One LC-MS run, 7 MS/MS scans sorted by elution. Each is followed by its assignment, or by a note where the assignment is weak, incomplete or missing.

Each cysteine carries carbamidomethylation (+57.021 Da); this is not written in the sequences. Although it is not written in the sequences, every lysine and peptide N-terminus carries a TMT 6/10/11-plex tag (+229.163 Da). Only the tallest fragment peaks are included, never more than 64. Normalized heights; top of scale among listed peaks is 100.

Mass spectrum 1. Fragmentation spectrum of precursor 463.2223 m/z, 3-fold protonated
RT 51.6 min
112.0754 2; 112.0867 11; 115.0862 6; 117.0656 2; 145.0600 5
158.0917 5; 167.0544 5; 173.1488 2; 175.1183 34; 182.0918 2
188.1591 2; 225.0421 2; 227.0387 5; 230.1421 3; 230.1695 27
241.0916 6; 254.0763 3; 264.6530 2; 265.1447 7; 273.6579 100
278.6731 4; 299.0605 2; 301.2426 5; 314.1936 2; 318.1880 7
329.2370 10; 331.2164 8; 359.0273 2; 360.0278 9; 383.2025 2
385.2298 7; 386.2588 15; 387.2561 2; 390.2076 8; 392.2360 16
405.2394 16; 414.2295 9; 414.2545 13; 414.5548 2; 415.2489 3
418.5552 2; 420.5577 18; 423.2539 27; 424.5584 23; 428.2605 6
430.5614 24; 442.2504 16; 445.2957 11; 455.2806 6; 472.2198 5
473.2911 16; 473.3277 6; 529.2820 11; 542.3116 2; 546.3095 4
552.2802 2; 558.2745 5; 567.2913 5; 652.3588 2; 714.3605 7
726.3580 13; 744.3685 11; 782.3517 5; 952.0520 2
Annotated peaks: y(1)+ +R at 175.1183 | y(2)+ +R at 331.2164 | y(4)++ +GA at 230.1421 | y(5)+ +S at 546.3095 | y(5)++ at 273.6579 | b(1)+ +V at 329.2370 | b(2)+ +G at 386.2588 | b(3)+ +S at 473.2911 | y(1)-NH3+ at 158.0917 | y(2)-NH3+ at 314.1936 | y(3)-NH3+ at 385.2298 | y(4)-NH3+ at 442.2504 | y(5)-NH3+ at 529.2820 | y(5)-H2O++ at 264.6530 | y(5)-NH3++ at 265.1447 | b(3)-H2O+ at 455.2806 | b(4)-H3PO4+ at 542.3116 | b(6)-H3PO4+ at 744.3685 | a(1)+ at 301.2426 | a(3)+ at 445.2957 | parent-H3PO4+++ at 430.5614 | int GS-CO at 117.0656 | int GS at 145.0600 | immonium R-NH3 at 112.0867 | whole tag at 230.1695
Candidates: {"VGSS[Phospho]SDSGARR": "45%", "VGSSS[Phospho]DSGARR": "40%", "VGS[Phospho]SSDSGARR": "10%"}
Protein: Protein kinase domain-containing protein (CHLRE_17g739250v5, A0A2K3CRL8); Protein's organism: Chlamydomonas reinhardtii; Observed mass: 1386.645 Da

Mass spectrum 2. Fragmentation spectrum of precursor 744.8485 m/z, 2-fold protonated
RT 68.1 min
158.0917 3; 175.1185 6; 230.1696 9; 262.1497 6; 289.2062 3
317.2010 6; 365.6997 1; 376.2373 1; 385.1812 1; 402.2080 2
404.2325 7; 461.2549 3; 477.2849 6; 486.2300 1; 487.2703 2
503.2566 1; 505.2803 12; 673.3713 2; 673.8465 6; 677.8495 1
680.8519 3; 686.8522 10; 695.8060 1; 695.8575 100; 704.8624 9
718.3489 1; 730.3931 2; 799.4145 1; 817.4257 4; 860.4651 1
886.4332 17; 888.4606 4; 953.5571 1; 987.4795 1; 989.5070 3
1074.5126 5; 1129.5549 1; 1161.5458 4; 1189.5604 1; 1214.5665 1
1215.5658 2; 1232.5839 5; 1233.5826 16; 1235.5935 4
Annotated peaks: y(1)+ +R at 175.1185 | y(2)+ +S at 262.1497 | b(1)+ +S at 317.2010 | b(2)+ +S at 404.2325 | b(3)+ +T at 505.2803 | b(5)+ +PA at 673.3713 | b(6)+ +G at 730.3931 | b(7)+ +S at 817.4257 | b(8)+ +A at 888.4606 | b(9)+ +T at 989.5070 | y(1)-NH3+ at 158.0917 | y(4)-H3PO4+ at 402.2080 | y(5)-H3PO4+ at 503.2566 | y(8)-H3PO4+ at 718.3489 | y(10)-H3PO4+ at 886.4332 | y(11)-H3PO4+ at 987.4795 | y(12)-H3PO4+ at 1074.5126 | b(3)-H2O+ at 487.2703 | b(7)-H2O+ at 799.4145 | a(1)+ at 289.2062 | a(2)+ at 376.2373 | a(3)+ at 477.2849 | a(8)+ at 860.4651 | parent-H3PO4++ at 695.8575 | whole tag at 230.1696
Candidates: {"SSTPAGSATAS[Phospho]SR": "95%"}
Mods: phosphorylation on S11; Calculated mass: 1487.6820 Da; Cleavages seen: 10 of 12; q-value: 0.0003; Observed mass: 1487.682 Da

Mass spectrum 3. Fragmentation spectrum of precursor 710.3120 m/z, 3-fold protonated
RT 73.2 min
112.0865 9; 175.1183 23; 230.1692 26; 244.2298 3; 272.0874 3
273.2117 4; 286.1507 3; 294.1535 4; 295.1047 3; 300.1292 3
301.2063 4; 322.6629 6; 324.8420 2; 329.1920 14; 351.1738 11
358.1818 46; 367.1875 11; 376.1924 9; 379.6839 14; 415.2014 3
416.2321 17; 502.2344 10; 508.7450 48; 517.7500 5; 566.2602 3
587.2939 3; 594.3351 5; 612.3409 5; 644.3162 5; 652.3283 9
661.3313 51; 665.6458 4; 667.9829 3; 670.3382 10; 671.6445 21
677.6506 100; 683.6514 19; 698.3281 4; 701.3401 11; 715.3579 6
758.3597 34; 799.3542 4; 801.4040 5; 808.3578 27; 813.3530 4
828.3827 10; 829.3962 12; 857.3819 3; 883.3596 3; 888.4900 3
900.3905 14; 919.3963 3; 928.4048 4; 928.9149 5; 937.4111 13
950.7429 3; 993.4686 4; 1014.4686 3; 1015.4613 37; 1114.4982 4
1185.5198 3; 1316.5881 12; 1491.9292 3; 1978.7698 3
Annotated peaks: y(1)+ +R at 175.1183 | y(4)+ +GGS at 376.1924 | b(1)+ +A at 301.2063 | b(2)+ +D at 416.2321 | b(5)+ +GGG at 587.2939 | b(6)+ +G at 644.3162 | b(7)+ +G at 701.3401 | b(8)+ +G at 758.3597 | b(9)+ +A at 829.3962 | b(11)+ +AD at 1015.4613 | b(14)+ +VSD at 1316.5881 | y(4)-H2O+ at 358.1818 | y(6)-H3PO4+ at 502.2344 | y(8)-H3PO4+ at 715.3579 | y(11)-H3PO4++ at 508.7450 | y(12)-H3PO4++ at 566.2602 | y(20)-H3PO4++ at 808.3578 | b(18)-H3PO4++ at 828.3827 | b(21)-H3PO4++ at 928.9149 | a(1)+ at 273.2117 | a(9)+ at 801.4040 | parent-H3PO4+++ at 677.6506 | immonium R-NH3 at 112.0865 | whole tag at 230.1692
Candidates: {"ADGGGGGGAADVSDGRGS[Phospho]GGSR": "98%"}
Mods: phosphorylation on S18; Calculated mass: 2127.9134 Da; Cleavages seen: 11 of 21; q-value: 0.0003; Protein: Uncharacterized protein (CHLRE_09g390250v5, A0A2K3DDJ9); Protein's organism: Chlamydomonas reinhardtii; Observed mass: 2127.914 Da

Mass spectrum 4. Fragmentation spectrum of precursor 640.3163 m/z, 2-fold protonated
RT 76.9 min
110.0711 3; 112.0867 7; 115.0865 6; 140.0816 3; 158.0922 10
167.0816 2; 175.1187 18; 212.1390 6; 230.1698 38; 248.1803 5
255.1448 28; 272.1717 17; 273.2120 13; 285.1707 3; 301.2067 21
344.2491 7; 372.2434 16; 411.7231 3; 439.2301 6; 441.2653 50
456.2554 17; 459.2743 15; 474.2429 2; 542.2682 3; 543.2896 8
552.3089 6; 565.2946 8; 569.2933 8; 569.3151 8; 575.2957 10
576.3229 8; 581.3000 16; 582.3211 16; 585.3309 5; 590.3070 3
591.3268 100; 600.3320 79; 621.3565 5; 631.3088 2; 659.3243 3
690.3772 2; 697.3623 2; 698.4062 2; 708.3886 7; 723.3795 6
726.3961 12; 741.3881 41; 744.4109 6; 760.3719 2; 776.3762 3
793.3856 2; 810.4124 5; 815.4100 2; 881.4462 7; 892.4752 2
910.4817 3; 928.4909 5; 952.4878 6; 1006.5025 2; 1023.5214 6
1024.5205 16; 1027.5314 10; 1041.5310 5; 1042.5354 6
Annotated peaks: y(1)+ +R at 175.1187 | y(2)+ +P at 272.1717 | y(4)+ +PS at 456.2554 | y(5)+ +S at 543.2896 | y(7)+ +PT at 741.3881 | b(1)+ +A at 301.2067 | b(2)+ +A at 372.2434 | y(1)-NH3+ at 158.0922 | y(2)-NH3+ at 255.1448 | y(4)-NH3+ at 439.2301 | y(7)-H2O+ at 723.3795 | y(8)-H3PO4+ at 810.4124 | y(9)-H3PO4+ at 881.4462 | b(3)-H3PO4+ at 441.2653 | b(6)-H3PO4+ at 726.3961 | b(8)-H3PO4+ at 910.4817 | a(1)+ at 273.2120 | a(2)+ at 344.2491 | parent-H3PO4++ at 591.3268 | parent-H2O++ at 631.3088 | immonium R-NH3 at 112.0867 | whole tag at 230.1698
Candidates: {"AAS[Phospho]PTSPSPR": "98%"}
Mods: phosphorylation on S3; Calculated mass: 1278.6172 Da; Cleavages seen: 7 of 9; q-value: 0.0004; Protein: Uncharacterized protein (CHLRE_01g029800v5, A0A2K3E6P4); Protein's organism: Chlamydomonas reinhardtii; Observed mass: 1278.618 Da

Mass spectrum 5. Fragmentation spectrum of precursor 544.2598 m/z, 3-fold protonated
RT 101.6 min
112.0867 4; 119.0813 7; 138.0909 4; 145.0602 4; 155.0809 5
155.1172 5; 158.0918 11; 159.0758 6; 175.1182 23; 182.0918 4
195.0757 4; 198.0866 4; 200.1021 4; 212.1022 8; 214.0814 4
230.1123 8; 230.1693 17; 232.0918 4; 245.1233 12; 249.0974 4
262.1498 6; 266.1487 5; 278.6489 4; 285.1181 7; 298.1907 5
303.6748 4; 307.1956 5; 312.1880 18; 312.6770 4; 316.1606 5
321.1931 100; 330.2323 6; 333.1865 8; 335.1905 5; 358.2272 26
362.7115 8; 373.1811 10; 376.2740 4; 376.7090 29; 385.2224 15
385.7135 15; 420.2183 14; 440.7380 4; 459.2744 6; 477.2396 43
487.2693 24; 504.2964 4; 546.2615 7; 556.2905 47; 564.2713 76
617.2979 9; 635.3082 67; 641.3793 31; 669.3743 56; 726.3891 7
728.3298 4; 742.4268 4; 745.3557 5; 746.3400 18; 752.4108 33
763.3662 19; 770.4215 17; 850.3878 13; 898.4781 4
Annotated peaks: y(1)+ +R at 175.1182 | y(2)+ +S at 262.1498 | y(3)+ +A at 333.1865 | y(4)+ +S at 420.2183 | y(5)+ +G at 477.2396 | y(6)+ +S at 564.2713 | y(7)+ +A at 635.3082 | y(8)+ +Q at 763.3662 | b(1)+ +Q at 358.2272 | b(2)+ +E at 487.2693 | y(1)-NH3+ at 158.0918 | y(2)-NH3+ at 245.1233 | y(3)-NH3+ at 316.1606 | y(6)-H2O+ at 546.2615 | y(7)-H2O+ at 617.2979 | y(8)-H2O+ at 745.3557 | y(8)-NH3+ at 746.3400 | y(8)-H2O++ at 373.1811 | b(3)-H3PO4+ at 556.2905 | b(4)-H3PO4+ at 669.3743 | b(5)-H3PO4+ at 770.4215 | b(5)-H2O+ at 850.3878 | b(6)-H3PO4+ at 898.4781 | a(1)+ at 330.2323 | a(2)+ at 459.2744 | int SG at 145.0602 | int AS at 159.0758 | int QA at 200.1021 | int TQ-H2O at 212.1022 | int SGS-H2O at 214.0814 | int TQ at 230.1123 | int SGS at 232.0918 | immonium R-NH3 at 112.0867 | whole tag at 230.1693
Candidates: {"QES[Phospho]LTQASGSASR": "99%"}
Mods: phosphorylation on S3; Calculated mass: 1629.7562 Da; Cleavages seen: 10 of 12; Protein: Uncharacterized protein (CHLRE_16g682850v5, A0A2K3CUY1); Protein's organism: Chlamydomonas reinhardtii; Observed mass: 1629.758 Da

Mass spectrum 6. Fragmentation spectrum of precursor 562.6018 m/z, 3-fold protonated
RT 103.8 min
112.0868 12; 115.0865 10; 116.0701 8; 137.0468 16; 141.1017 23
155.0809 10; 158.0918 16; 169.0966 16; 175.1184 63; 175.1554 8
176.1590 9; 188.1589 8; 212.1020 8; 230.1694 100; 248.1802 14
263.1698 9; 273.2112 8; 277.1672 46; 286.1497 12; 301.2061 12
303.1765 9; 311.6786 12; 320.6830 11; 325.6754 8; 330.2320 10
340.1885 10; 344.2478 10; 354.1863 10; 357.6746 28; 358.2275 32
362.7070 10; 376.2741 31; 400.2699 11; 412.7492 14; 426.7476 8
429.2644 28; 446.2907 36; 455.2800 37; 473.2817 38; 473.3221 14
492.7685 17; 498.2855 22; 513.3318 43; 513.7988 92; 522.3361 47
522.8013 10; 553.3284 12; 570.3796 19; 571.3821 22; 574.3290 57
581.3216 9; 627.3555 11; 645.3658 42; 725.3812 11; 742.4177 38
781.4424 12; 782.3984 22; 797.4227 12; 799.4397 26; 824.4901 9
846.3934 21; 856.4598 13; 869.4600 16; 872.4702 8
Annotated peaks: y(1)+ +R at 175.1184 | y(2)+ +Q at 303.1765 | y(4)+ +GL at 473.2817 | y(5)+ +T at 574.3290 | y(6)+ +A at 645.3658 | y(7)+ +P at 742.4177 | y(8)+ +G at 799.4397 | y(9)+ +G at 856.4598 | b(1)+ +Q at 358.2275 | b(2)+ +A at 429.2644 | y(1)-NH3+ at 158.0918 | y(2)-NH3+ at 286.1497 | y(6)-H2O+ at 627.3555 | y(7)-H2O++ at 362.7070 | b(3)-H3PO4+ at 498.2855 | b(7)-H3PO4+ at 846.3934 | a(1)+ at 330.2320 | int GGP at 212.1020 | immonium R-NH3 at 112.0868 | whole tag at 230.1694
Candidates: {"QAS[Phospho]M[Oxidation]SGGPATGLQR": "70%", "QASM[Oxidation]S[Phospho]GGPATGLQR": "25%"}
Protein: Uncharacterized protein (CHLRE_01g029800v5, A0A2K3E6P4); Protein's organism: Chlamydomonas reinhardtii; Observed mass: 1684.784 Da

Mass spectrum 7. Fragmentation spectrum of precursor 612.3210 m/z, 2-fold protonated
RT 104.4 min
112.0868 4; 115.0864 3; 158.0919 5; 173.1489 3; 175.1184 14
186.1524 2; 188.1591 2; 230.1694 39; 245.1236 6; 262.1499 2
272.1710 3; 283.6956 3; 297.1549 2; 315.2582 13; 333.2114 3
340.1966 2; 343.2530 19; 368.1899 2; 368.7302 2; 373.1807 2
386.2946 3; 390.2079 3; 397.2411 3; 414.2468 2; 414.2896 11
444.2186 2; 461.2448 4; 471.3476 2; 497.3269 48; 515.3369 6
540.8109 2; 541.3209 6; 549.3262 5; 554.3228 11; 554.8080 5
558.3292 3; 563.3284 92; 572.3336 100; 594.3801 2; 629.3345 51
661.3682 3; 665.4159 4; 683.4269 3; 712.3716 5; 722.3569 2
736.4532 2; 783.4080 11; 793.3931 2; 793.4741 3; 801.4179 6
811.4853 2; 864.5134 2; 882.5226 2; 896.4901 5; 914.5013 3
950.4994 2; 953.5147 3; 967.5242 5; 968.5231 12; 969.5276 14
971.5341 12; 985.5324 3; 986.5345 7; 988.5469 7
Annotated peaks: y(1)+ +R at 175.1184 | y(2)+ +S at 262.1499 | y(4)+ +GA at 390.2079 | y(5)+ +A at 461.2448 | y(7)+ +PA at 629.3345 | b(1)+ +L at 343.2530 | b(2)+ +A at 414.2896 | y(1)-NH3+ at 158.0919 | y(2)-NH3+ at 245.1236 | y(4)-NH3+ at 373.1807 | y(5)-NH3+ at 444.2186 | y(8)-H3PO4+ at 712.3716 | y(9)-H3PO4+ at 783.4080 | b(3)-H3PO4+ at 497.3269 | b(4)-H3PO4+ at 594.3801 | b(5)-H3PO4+ at 665.4159 | b(6)-H3PO4+ at 736.4532 | b(7)-H3PO4+ at 793.4741 | b(8)-H3PO4+ at 864.5134 | a(1)+ at 315.2582 | a(2)+ at 386.2946 | parent-H3PO4++ at 563.3284 | int PAAG at 297.1549 | int PAAGA at 368.1899 | immonium R-NH3 at 112.0868 | whole tag at 230.1694
Candidates: {"LAT[Phospho]PAAGASR": "99%"}
Mods: phosphorylation on T3; Calculated mass: 1222.6274 Da; Cleavages seen: 7 of 9; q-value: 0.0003; Protein: EF-hand domain-containing protein (CHLRE_16g678350v5, A0A2K3CV82); Protein's organism: Chlamydomonas reinhardtii; Observed mass: 1222.627 Da

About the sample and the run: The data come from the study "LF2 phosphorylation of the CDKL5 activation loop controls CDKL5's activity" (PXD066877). Source organism: Chlamydomonas reinhardtii. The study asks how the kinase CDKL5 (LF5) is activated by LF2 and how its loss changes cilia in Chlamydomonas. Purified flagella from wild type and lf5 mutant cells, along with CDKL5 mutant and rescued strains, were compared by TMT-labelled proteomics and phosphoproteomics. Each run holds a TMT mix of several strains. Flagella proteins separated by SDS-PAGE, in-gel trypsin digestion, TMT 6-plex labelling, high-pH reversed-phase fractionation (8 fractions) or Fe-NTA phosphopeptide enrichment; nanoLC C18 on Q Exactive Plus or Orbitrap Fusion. Experimental condition: method: TMT 6-plex, Q Exactive Plus. The digestion used trypsin. Fragmentation method: HCD.